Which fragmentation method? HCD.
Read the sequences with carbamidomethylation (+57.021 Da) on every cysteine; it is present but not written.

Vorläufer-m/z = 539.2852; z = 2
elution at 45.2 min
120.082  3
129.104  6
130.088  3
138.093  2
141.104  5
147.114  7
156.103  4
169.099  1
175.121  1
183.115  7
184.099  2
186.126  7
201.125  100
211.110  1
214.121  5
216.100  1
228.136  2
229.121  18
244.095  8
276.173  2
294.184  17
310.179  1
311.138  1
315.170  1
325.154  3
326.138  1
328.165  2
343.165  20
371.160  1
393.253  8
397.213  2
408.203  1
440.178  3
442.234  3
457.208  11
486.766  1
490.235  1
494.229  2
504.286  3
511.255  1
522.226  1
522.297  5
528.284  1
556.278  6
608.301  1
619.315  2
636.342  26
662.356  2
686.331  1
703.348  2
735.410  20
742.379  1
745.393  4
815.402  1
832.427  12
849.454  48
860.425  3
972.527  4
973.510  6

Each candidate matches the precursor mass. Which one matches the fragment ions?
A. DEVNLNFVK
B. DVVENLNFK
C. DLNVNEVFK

C. b and y ions matched: 2 for A, 2 for B and 11 for C.

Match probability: 99%
Peaks accounted for:
* 120.08 = imm(F)
* 129.10 = y1-H2O
* 130.09 = y1-NH3
* 147.11 = y1
* 186.13 = NV-CO internal
* 201.13 = a2
* 211.11 = b2-H2O
* 214.12 = NV internal
* 216.10 = NE-CO internal
* 228.14 = LN internal
* 229.12 = b2
* 244.10 = NE internal
* 276.17 = y2-H2O
* 294.18 = y2
* 315.17 = a3
* 325.15 = b3-H2O
* 326.14 = b3-NH3
* 328.17 = NVN internal
* 343.17 = b3
* 393.25 = y3
* 442.23 = b4
* 457.21 = NVNE internal
* 490.24 = NEVF internal
* 504.29 = y4-H2O
* 522.30 = y4
* 528.28 = a5
* 556.28 = b5
* 619.32 = y5-NH3
* 636.34 = y5
* 735.41 = y6
* 832.43 = y7-NH3
* 849.45 = y7